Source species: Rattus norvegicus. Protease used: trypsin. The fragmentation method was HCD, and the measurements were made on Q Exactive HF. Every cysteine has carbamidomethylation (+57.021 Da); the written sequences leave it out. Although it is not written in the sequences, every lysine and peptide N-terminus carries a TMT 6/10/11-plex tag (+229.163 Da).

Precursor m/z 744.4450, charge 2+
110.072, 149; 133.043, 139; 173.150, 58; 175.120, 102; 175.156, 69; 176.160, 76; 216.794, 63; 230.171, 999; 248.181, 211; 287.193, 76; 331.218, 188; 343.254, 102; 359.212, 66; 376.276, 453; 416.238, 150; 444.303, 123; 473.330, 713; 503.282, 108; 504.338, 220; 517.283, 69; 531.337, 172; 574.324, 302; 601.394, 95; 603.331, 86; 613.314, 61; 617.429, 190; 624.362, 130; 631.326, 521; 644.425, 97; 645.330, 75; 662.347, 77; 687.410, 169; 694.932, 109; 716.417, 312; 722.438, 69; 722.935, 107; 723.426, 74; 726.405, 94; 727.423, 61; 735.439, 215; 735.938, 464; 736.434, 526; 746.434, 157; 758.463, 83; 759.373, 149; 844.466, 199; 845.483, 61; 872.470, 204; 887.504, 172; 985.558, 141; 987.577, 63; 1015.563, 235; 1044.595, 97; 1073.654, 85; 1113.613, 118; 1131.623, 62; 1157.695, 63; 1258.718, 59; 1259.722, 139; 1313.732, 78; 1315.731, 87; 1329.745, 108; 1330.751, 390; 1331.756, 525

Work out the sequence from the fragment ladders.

The precursor ion at m/z 744.4450 carries charge 2+, so its neutral mass is 1486.875 Da.

y series, C-terminal residue first, counted from water plus a proton (19.018):
y1 376.276: +357.258 = K(+229.16)
y2 473.330: +97.054 = P
y3 601.394: +128.064 = Q
y5 844.466: +243.072 = tentatively D + Q, or E + N, order unknown
y7 1044.595: +200.129 = tentatively L/I + S, or T + V, order unknown
y8 1157.695: +113.100 = L/I
From the last y ion to the intact peptide (MH+): 330.19 = T with the terminal +229.16

b-ion series, N-terminus onward, starting at 1.007 (a proton):
b1 331.218: +330.211 = T with the terminal +229.16
b2 444.303: +113.085 = L/I
b3 531.337: +87.034 = S
b4 644.425: +113.088 = L/I
b5 758.463: +114.038 = N
b6 887.504: +129.041 = E
b7 1015.563: +128.059 = Q
The last b ion falls 454.31 short of MH+ minus water, which corresponds to tentatively K(+229.16) + P, order unknown

TLSINEQPK, calculated mass 1486.876 Da, is the peptide that was matched. Telling L from I takes more than these masses.

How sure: almost certain, 99%
Fragment annotation: 376.28 = y1, 473.33 = y2, 601.39 = y3, 844.47 = y5, 1044.60 = y7, 1157.70 = y8, 331.22 = b1, 444.30 = b2, 531.34 = b3, 644.43 = b4, 758.46 = b5, 887.50 = b6, 1015.56 = b7, 987.58 = a7, 735.44 = p-H2O++, 735.94 = p-NH3++, 230.17 = whole tag, 736.43 = p-NH3++ 13C